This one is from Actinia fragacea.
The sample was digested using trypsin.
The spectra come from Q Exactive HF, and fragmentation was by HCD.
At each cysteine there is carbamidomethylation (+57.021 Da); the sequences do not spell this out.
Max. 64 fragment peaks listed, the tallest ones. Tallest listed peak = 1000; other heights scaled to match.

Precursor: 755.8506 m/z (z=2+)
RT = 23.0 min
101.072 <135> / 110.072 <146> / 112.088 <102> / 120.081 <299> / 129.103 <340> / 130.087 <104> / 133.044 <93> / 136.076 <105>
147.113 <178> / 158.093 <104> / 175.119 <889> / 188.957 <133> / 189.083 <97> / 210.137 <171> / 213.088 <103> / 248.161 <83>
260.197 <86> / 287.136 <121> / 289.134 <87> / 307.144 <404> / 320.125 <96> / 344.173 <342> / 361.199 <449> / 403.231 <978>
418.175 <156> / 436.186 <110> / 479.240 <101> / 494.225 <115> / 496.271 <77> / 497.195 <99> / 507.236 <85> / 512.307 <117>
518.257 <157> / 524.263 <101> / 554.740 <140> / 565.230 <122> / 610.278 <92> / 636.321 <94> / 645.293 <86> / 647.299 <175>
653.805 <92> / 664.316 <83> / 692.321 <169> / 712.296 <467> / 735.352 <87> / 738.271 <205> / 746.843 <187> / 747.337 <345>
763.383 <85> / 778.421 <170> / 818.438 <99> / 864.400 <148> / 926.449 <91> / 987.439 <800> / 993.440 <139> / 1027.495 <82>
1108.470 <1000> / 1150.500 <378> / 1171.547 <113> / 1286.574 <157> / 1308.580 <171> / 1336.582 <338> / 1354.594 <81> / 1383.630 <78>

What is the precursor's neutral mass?
Using (m/z − 1.00728) × 2, the mass is 1509.687 Da.

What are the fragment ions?
175.119 [y1], 403.231 [y3], 518.257 [y4], 647.299 [y5], 987.439 [y8], 494.225 [y8^2], 1150.500 [y9], 653.805 [y10^2], 361.199 [b3], 524.263 [b4], 735.352 [b6], 864.400 [b7], 993.440 [b8], 1108.470 [b9], 554.740 [b9^2], 1336.582 [b11], 158.093 [y1-17], 287.136 [y2-17], 645.293 [y10-17^2], 344.173 [b3-17], 507.236 [b4-17], 496.271 [a4], 1308.580 [a11], 746.843 [parent-18^2], 747.337 [parent-17^2], 112.088 [imm(R-17)], 120.081 [imm(F)], 136.076 [imm(Y)]

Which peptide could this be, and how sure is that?
1. FGRYPNEEDVER [high, 99%]